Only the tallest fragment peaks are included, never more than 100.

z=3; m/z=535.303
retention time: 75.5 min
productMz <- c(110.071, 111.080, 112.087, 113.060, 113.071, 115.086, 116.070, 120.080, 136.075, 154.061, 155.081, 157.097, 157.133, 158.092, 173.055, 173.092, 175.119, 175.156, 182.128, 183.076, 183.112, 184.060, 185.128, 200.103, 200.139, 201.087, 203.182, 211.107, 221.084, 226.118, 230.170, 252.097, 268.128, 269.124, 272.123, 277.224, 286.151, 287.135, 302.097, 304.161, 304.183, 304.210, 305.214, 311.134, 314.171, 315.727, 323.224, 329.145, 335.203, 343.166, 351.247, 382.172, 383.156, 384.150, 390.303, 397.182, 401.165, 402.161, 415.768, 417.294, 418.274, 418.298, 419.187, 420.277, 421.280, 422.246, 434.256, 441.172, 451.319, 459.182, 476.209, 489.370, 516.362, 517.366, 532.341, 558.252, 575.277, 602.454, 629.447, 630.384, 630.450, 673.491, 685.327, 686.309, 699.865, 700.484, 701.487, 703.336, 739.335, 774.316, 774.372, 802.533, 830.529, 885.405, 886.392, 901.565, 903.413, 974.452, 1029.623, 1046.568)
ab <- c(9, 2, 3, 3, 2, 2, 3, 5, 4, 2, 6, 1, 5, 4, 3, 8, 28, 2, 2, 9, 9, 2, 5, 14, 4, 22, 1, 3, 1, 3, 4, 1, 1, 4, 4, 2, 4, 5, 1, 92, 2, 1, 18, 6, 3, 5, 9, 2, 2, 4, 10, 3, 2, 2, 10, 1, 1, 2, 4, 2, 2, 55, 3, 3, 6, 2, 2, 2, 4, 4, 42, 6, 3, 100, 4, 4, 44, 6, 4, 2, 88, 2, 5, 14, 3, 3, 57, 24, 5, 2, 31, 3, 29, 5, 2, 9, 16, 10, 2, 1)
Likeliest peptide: [TMTpro]-LVLAEAQVGDER
Estimated confidence: 0.99
Chemical formula: C63[13C]7H119N17[15N]2O23; Theoretical neutral mass: 1602.8902 Da; Explained intensity: 83%; Bond coverage: 11 of 11; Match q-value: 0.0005; Source protein: Basal cell adhesion molecule (BCAM, P50895); Location: 110-121; Protein's organism: Homo sapiens; Observed mass: 1602.887 Da
Fragment assignments:
m/z 175.12: y(1)
m/z 304.16: y(2)
m/z 419.19: y(3)
m/z 476.21: y(4)
m/z 575.28: y(5)
m/z 703.34: y(6)
m/z 774.37: y(7)
m/z 903.41: y(8)
m/z 974.45: y(9)
m/z 418.30: b(1)
m/z 517.37: b(2)
m/z 630.45: b(3)
m/z 701.49: b(4)
m/z 830.53: b(5)
m/z 901.57: b(6)
m/z 1029.62: b(7)
m/z 158.09: y(1)-NH3
m/z 286.15: y(2)-H2O
m/z 287.14: y(2)-NH3
m/z 402.16: y(3)-NH3
m/z 459.18: y(4)-NH3
m/z 558.25: y(5)-NH3
m/z 685.33: y(6)-H2O
m/z 686.31: y(6)-NH3
m/z 343.17: y(6)-H2O++
m/z 885.41: y(8)-H2O
m/z 886.39: y(8)-NH3
m/z 390.30: a(1)
m/z 489.37: a(2)
m/z 602.45: a(3)
m/z 673.49: a(4)
m/z 802.53: a(5)
m/z 157.10: internal-VG
m/z 157.13: internal-LA-CO
m/z 173.06: internal-GD
m/z 173.09: internal-AE-CO
m/z 183.08: internal-AE-H2O
m/z 185.13: internal-LA
m/z 200.10: internal-AQ
m/z 201.09: internal-AE
m/z 272.12: internal-AEA
m/z 302.10: internal-GDE
m/z 311.13: internal-EAQ-H2O
m/z 314.17: internal-LAE
m/z 329.15: internal-EAQ
m/z 401.17: internal-VGDE
m/z 112.09: R-NH3 immonium
m/z 305.21: tag ion

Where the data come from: Species of origin: Homo sapiens. Digestion was done with trypsin. The fragmentation method was HCD, and the measurements were made on Orbitrap Exploris 480.